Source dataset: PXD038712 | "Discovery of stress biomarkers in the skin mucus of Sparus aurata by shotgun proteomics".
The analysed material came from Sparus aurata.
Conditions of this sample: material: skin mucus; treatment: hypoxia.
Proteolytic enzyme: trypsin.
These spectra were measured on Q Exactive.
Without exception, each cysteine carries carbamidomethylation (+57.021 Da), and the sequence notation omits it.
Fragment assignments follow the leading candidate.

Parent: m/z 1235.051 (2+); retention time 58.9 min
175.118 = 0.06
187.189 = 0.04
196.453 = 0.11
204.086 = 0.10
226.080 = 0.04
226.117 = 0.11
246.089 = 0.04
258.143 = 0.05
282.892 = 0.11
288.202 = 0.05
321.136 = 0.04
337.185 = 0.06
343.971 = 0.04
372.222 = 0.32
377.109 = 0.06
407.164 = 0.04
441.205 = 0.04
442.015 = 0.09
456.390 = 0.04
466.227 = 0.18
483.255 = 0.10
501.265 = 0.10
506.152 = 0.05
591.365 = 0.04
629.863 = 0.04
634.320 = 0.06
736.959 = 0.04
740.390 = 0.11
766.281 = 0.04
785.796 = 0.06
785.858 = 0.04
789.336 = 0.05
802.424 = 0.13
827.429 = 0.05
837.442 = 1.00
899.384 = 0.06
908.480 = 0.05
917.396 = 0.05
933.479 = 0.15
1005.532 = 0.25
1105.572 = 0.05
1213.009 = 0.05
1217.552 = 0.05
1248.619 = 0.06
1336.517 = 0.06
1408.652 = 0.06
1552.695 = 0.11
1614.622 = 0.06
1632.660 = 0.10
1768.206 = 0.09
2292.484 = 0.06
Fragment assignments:
- y3 +PQK, 372.222
- y4 +E, 501.265
- y7 +PAA, 740.390
- y8 +P, 837.442
- y9 +A, 908.480
- y10 +P, 1005.532
- y12 +DQ, 1248.619
- y13 +C, 1408.652
- y15 +GS, 1552.695
- b7, 789.336
- b8 +Q, 917.396
- b12, 1336.517
- b15 +QPA, 1632.660
- y2-NH3, 258.143
- y4-H2O, 483.255
- b8-H2O, 899.384
- int QP, 226.117
- int APPA, 337.185
- int SCE, 377.109
- int PPAAE, 466.227
- int SCEE, 506.152
First choice: LGLSCEEQGSCDQPAPPAAEPQK
Conf.: firm, 99%
Modified residues: only the fixed ones; Bond coverage: 11 of 22; Protein match: Caspase-1 (casp1, A8E0J8); Protein positions: 87-109; Observed mass: 2468.087 Da